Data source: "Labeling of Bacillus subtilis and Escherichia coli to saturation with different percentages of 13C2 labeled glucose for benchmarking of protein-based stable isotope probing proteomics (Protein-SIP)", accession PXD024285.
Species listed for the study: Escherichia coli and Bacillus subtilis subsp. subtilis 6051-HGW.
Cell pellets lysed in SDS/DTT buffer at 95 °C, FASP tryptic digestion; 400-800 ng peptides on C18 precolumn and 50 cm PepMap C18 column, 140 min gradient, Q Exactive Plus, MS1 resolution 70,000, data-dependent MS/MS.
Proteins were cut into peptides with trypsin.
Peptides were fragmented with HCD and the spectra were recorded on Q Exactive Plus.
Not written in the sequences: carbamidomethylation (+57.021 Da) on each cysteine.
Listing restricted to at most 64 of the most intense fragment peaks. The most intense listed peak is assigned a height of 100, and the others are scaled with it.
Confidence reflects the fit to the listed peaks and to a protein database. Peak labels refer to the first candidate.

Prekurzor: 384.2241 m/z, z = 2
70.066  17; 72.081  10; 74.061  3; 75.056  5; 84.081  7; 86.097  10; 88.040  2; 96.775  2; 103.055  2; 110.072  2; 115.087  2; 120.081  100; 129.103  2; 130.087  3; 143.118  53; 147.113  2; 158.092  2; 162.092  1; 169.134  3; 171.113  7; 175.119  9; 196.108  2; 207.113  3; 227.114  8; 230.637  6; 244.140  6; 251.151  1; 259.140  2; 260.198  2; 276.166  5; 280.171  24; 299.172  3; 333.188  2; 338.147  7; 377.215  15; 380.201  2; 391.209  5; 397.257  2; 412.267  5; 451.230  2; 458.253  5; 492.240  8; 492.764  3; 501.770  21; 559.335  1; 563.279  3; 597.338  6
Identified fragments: 147.113 is y1, 260.198 is y2, 597.338 is y5, 299.172 is y5++, 171.113 is b2, 129.103 is y1-H2O, 130.087 is y1-NH3, 143.118 is a2, 338.147 is AHE internal, 451.230 is LAHE internal, 84.081 is K-NH3 immonium, 86.097 is L/I immonium, 110.072 is H immonium
Suggested sequence: GLAHEIK (favoured, 70%)
Probably co-isolated: FSRPVADTTR (3+), giving 175.119 is y1, 276.166 is y2, 377.215 is y3, 391.209 is b3, 492.240 is y4, 563.279 is y5